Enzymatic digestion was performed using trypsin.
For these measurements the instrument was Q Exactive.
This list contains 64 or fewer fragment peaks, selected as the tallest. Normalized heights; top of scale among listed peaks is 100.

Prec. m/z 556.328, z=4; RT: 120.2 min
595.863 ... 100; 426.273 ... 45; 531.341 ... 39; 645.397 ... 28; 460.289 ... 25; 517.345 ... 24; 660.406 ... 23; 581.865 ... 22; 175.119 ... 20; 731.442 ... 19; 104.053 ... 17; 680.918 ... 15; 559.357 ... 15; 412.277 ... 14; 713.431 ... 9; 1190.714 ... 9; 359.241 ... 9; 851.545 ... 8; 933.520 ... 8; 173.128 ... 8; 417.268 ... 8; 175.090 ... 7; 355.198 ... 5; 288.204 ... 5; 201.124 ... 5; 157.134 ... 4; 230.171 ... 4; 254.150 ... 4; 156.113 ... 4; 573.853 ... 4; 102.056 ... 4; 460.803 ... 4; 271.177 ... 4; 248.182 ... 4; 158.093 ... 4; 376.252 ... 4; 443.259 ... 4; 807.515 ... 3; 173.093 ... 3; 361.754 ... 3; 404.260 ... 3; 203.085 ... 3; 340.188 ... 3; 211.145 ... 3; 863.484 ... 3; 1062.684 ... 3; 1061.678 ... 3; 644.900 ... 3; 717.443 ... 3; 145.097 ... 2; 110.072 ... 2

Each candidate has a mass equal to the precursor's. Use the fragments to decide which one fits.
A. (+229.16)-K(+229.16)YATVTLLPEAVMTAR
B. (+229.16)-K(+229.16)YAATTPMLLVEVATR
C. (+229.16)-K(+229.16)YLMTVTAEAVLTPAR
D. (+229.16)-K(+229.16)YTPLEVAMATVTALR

D, i.e. (+229.16)-K(+229.16)YTPLEVAMATVTALR. Matched b and y ions: 1 for A, 1 for B, 1 for C and 16 for D.

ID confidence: 0.99
Annotation: 102.056: imm E; 104.053: imm M; 145.097: int. AT-CO; 158.093: y1-NH3; 173.093: int. AT; 173.128: int. TV-CO; 175.090: int. AM-CO; 175.119: y1; 201.124: int. TV; 203.085: int. AM; 211.145: int. PL; 230.171: cleaved tag; 271.177: y2-NH3; 288.204: y2; 340.188: int. PLE; 359.241: y3; 417.268: b3-H2O^2; 426.273: b3^2; 443.259: y4-NH3; 460.289: y4; 531.341: b5^2; 559.357: y5; 595.863: b6^2; 645.397: b7^2; 660.406: y6; 680.918: b8^2; 713.431: y7-H2O; 731.442: y7; 851.545: b3; 933.520: y9; 1061.678: b5; 1062.684: b5+i; 1190.714: b6